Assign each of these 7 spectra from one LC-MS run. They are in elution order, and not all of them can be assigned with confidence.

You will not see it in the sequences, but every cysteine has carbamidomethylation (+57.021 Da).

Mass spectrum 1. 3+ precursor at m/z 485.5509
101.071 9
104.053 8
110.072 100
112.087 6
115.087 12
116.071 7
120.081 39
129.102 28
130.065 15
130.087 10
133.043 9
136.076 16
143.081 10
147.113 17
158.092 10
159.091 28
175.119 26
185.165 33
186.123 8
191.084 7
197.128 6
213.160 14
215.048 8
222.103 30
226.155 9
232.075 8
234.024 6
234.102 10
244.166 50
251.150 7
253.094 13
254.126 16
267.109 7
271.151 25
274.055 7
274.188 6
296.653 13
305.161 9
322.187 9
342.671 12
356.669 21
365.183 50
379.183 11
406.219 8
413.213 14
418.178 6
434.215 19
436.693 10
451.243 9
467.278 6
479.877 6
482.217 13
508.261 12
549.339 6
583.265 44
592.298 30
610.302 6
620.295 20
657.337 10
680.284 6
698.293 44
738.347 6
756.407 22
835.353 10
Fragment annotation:
ion	m/z
imm H	110.07
imm R-17	112.09
imm F	120.08
imm C(cam)	133.04
y1-17	158.09
imm W	159.09
y1	175.12
HD internal	253.09
b2-17	254.13
b2	271.15
y2-17	305.16
y2	322.19
b5(2+)	379.18
y6(2+)	418.18
b6(2+)	436.69
parent-17(3+)	479.88
y3	482.22
y4	583.27
a4	592.30
b4	620.30
y5-18	680.28
y5	698.29
y6	835.35
Best match: NRFW[Oxidation]HDTCFR, 65%

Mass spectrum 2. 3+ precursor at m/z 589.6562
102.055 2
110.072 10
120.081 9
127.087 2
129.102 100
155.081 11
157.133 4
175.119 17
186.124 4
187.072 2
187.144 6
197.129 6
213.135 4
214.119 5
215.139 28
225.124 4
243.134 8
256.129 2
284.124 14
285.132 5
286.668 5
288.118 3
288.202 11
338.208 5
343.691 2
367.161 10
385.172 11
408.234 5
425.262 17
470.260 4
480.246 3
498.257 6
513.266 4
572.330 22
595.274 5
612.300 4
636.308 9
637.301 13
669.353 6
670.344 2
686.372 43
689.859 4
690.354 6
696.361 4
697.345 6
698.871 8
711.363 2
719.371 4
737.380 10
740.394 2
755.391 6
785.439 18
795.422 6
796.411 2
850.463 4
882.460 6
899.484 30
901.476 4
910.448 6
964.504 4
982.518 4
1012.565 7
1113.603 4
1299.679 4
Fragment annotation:
ion	m/z
a1	102.06
imm H	110.07
imm F	120.08
PG-28 internal	127.09
PG internal	155.08
y1	175.12
NV-28 internal	186.12
GE internal	187.07
y3(2+)	213.14
NV internal	214.12
a2	215.14
b2-18	225.12
b2	243.13
PGE internal	284.12
FH internal	285.13
y4(2+)	286.67
GET internal	288.12
y2	288.20
y5(2+)	343.69
PGET internal	385.17
y3-17	408.23
y3	425.26
PGETL internal	498.26
y4	572.33
PGETLN internal	612.30
y5-17	669.35
y5	686.37
y12-18(2+)	689.86
y12-17(2+)	690.35
y12(2+)	698.87
b7-18	737.38
b7	755.39
y6	785.44
b8-18	850.46
y7-17	882.46
y7	899.48
b9-18	964.50
b9	982.52
y8	1012.57
y9	1113.60
y11	1299.68
Best match: ELKPGETLNVNFHLR, 99%

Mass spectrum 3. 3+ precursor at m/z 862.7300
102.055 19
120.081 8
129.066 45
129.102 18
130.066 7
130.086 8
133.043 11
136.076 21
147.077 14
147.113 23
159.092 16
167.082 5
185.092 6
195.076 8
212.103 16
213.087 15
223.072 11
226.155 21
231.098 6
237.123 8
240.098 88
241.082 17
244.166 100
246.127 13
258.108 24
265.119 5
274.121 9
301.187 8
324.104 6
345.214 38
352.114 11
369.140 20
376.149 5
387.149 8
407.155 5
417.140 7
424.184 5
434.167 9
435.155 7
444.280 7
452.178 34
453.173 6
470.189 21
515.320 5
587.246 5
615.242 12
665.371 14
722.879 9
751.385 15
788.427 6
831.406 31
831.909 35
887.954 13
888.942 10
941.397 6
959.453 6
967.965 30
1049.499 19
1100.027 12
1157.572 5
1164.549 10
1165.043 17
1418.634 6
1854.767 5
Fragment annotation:
ion	m/z
a1	102.06
y1-18	129.10
y1-17	130.09
imm C(cam)	133.04
imm Y	136.08
y1	147.11
imm W	159.09
ET-18 internal	213.09
y2-18	226.16
ET internal	231.10
TY-28 internal	237.12
b2-18	240.10
b2-17	241.08
y2	244.17
CI-28 internal	246.13
b2	258.11
TY internal	265.12
CI internal	274.12
YC internal	324.10
y3	345.21
b3-18	369.14
b3	387.15
y4	444.28
b4-18	470.19
y5	515.32
y12(2+)	665.37
y13(2+)	722.88
y14(2+)	751.39
y7	788.43
y15(2+)	831.41
y15(2+) isotope	831.91
y16(2+)	887.95
y17-17(2+)	959.45
y17(2+)	967.97
y18(2+)	1049.50
y19(2+)	1100.03
y20(2+)	1164.55
y20(2+) isotope	1165.04
Best match: EQETYCICGN[Deamidated]GRQTVSWAVTPK isolated at M+1, 90%

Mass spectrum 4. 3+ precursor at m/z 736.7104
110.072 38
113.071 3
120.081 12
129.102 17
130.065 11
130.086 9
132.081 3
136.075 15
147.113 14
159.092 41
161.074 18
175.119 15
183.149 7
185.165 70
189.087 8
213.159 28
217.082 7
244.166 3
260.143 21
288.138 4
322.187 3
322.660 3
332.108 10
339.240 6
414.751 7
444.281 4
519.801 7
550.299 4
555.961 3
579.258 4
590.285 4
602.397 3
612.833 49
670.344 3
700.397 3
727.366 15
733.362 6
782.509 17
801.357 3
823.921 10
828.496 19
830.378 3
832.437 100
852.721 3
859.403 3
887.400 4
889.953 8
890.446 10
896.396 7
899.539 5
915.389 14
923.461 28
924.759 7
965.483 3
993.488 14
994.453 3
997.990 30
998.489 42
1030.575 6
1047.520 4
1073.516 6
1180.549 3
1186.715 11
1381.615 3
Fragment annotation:
ion	m/z
imm H	110.07
imm W	159.09
y1	175.12
a2	185.17
SE-28 internal	189.09
b2	213.16
SE internal	217.08
SED internal	332.11
y8(2+)	519.80
y10(2+)	612.83
y11(2+)	670.34
y12(2+)	727.37
y14-17(2+)	823.92
y14(2+)	832.44
y15(2+)	889.95
y17(2+)	997.99
y17(2+) isotope	998.49
y18(2+)	1047.52
Best match: LVSEDPINDGEWHRVTALR isolated at M+1, 99%

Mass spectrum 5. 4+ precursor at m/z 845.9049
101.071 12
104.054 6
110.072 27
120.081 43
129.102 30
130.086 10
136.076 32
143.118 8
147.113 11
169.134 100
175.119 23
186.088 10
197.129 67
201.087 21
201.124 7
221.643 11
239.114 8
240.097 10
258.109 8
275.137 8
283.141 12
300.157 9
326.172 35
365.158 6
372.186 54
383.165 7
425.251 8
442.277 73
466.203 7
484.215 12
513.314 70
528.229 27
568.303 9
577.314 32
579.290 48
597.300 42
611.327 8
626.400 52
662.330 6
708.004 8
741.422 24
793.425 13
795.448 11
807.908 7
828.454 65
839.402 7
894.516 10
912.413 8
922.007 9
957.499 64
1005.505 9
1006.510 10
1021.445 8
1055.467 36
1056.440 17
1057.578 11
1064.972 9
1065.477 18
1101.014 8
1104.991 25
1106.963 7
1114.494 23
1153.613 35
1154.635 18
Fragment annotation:
ion	m/z
imm Q	101.07
imm M	104.05
imm H	110.07
imm F	120.08
PV-28 internal	169.13
y1	175.12
QG internal	186.09
PV internal	197.13
y4(2+)	221.64
TH internal	239.11
DIA internal	300.16
PVE internal	326.17
b4-18	365.16
b4	383.17
y4-17	425.25
y4	442.28
b5-18	466.20
b5	484.22
y5	513.31
PVESD internal	528.23
y11-18(2+)	568.30
y11(2+)	577.31
b6-18	579.29
b6	597.30
y6	626.40
y7	741.42
b8	793.43
y8	828.45
b17(2+)	912.41
y9	957.50
y19-17(2+)	1005.51
b19(2+)	1021.45
b20-17(2+)	1056.44
b20(2+)	1064.97
b20(2+) isotope	1065.48
b21(2+)	1114.49
y11	1153.61
Best match: SGTHTLPVEQ[Deamidated]GDMQGHFSMSVPVESDIAPVAR, 40%; else SGTHTLPVEQGDMQ[Deamidated]GHFSMSVPVESDIAPVAR, 40%
These differ only in where the modification sits.

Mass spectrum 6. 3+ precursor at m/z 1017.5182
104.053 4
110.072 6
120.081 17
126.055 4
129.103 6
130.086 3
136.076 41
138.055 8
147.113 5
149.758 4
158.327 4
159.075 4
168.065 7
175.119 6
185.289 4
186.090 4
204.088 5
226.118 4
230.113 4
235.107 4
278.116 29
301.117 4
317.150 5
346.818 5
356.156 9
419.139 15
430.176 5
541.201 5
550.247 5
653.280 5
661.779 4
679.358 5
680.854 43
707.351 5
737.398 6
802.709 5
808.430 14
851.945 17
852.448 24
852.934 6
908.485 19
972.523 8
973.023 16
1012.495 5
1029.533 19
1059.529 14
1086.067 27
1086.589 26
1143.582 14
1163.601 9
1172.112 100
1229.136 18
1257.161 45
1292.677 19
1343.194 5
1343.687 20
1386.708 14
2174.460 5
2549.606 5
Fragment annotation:
ion	m/z
imm Y	136.08
SA internal	159.08
y1	175.12
TAG internal	230.11
b2	278.12
y12(2+)	680.85
y6	707.35
y13(2+)	737.40
y15(2+)	808.43
y16(2+)	851.95
y16(2+) isotope	852.45
y17(2+)	908.49
y18(2+)	972.52
y18(2+) isotope	973.02
y19(2+)	1029.53
y20(2+)	1086.07
y21(2+)	1143.58
b23-17(2+)	1163.60
b23(2+)	1172.11
y24(2+)	1257.16
y25(2+)	1292.68
y26(2+)	1343.19
y12-17	1343.69
y27(2+)	1386.71
Best match: YNSTAGIGDLNQLSAAIPATRVEVSVSCR isolated at M+1, 99%

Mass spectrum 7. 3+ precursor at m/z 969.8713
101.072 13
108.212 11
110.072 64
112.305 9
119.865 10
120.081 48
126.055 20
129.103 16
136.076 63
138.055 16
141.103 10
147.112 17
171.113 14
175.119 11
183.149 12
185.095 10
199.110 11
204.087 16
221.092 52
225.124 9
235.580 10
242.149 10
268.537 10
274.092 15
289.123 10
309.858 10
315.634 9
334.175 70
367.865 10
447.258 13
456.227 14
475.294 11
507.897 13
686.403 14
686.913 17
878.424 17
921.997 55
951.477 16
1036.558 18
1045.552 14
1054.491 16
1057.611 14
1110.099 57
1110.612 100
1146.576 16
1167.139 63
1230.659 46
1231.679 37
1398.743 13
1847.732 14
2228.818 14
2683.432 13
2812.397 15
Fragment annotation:
ion	m/z
imm Q	101.07
imm F	120.08
imm Y	136.08
y1	175.12
b2	221.09
b3	334.18
b4	447.26
y11(2+)	686.40
y15(2+)	922.00
y17(2+)	1036.56
y18(2+)	1110.10
y20(2+)	1230.66
Best match: GYLLQIFTKPMQDRPTLFLEVIQR isolated at M+1, 90%

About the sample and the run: The study covers Homo sapiens and Mus musculus. Enzyme used for proteolysis: trypsin. These are HCD spectra.